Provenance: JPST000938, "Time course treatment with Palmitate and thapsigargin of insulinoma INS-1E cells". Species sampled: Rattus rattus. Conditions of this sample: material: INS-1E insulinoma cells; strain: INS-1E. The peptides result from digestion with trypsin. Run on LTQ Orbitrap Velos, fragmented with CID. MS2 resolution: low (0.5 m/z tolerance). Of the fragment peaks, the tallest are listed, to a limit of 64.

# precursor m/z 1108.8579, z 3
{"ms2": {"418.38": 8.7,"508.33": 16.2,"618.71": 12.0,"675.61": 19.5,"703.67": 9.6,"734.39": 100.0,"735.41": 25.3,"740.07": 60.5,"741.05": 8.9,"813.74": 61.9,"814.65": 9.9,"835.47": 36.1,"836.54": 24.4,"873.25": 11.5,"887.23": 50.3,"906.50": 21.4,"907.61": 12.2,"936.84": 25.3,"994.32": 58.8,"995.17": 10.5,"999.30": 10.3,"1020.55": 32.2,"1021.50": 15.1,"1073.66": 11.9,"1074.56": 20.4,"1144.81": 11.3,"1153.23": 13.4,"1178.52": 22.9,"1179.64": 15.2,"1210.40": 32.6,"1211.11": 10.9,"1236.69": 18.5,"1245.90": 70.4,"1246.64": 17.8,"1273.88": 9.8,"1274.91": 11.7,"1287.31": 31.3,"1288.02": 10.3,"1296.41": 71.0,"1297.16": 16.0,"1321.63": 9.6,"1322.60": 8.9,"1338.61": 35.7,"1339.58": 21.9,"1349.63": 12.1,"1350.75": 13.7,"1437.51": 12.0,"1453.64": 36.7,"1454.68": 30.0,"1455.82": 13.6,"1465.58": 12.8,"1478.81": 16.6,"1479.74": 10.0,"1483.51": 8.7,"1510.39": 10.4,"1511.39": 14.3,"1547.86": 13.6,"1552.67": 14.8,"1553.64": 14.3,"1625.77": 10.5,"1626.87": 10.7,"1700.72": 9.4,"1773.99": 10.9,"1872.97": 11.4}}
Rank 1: [iTRAQ8plex]-LERPSEGYLEFFVDC[Carbamidomethyl]SANATPEFEGR
P(correct): 99%
Theoretical neutral mass: 3323.5712 Da; Mass error: -5.8 ppm; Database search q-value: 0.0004
Marked peaks:
  418.38 b1 or y7^2
  508.33 y4
  675.61 b9^2 or a3
  734.39 y6
  735.41 y6 iso1
  740.07 b10^2
  813.74 b11^2
  835.47 y7
  836.54 y7 iso1
  887.23 b12^2
  906.50 y8
  907.61 y8 iso1
  936.84 b13^2
  994.32 b14^2
  1020.55 y9
  1021.50 y9 iso1
  1073.66 b7
  1153.23 b17^2
  1178.52 y11
  1179.64 y11 iso1
  1210.40 b18^2
  1236.69 b8
  1245.90 b19^2
  1287.31 b20-18^2
  1296.41 b20^2
  1321.63 y12-17
  1322.60 y12-17 iso1
  1338.61 y12
  1339.58 y12 iso1
  1349.63 b9
  1453.64 y13
  1454.68 y13 iso1
  1478.81 b10
  1479.74 b10 iso1
  1552.67 y14
  1553.64 y14 iso1
  1625.77 b11
  1626.87 b11 iso1